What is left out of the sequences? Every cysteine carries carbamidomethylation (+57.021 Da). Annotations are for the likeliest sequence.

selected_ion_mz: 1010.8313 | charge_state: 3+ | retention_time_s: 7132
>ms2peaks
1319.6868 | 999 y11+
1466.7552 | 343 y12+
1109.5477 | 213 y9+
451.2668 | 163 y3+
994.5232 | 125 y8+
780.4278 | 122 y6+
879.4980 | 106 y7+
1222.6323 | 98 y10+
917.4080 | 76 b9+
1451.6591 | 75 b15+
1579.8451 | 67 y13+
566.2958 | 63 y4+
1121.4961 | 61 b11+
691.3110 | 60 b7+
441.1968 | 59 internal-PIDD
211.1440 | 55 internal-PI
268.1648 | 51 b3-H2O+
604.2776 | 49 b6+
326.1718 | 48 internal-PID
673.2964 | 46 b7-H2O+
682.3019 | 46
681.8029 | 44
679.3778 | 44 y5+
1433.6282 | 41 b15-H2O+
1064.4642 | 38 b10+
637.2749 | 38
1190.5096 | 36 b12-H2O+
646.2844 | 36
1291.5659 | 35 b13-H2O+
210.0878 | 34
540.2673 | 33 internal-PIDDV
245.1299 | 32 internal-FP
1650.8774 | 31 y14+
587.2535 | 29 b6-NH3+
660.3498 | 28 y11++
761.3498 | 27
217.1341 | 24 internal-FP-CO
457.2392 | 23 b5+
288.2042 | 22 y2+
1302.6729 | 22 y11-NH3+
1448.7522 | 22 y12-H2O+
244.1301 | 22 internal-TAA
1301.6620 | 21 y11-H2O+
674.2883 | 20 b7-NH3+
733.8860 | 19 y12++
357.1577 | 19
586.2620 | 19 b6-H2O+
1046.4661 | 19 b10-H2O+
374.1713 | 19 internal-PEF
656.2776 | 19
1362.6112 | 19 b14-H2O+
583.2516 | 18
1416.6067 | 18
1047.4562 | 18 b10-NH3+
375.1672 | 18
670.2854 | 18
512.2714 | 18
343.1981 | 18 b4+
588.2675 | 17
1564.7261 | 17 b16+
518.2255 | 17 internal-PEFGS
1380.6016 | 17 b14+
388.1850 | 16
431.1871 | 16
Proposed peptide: ATIGNM(ox)SPEFGSTAAIFPIDDVTLDYLR
Match probability: 99%
Molecular formula: C135H208N32O45S; Theoretical neutral mass: 3029.4692 Da; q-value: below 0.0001

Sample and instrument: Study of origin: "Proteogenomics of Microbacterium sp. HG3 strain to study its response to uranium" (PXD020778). The sample was taken from Microbacterium sp. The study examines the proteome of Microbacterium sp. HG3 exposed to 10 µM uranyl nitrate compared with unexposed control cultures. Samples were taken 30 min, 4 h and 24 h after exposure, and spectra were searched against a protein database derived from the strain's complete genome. The sample: strain: HG3. Digestion of the proteins employed trypsin. Instrument of acquisition: Q Exactive HF.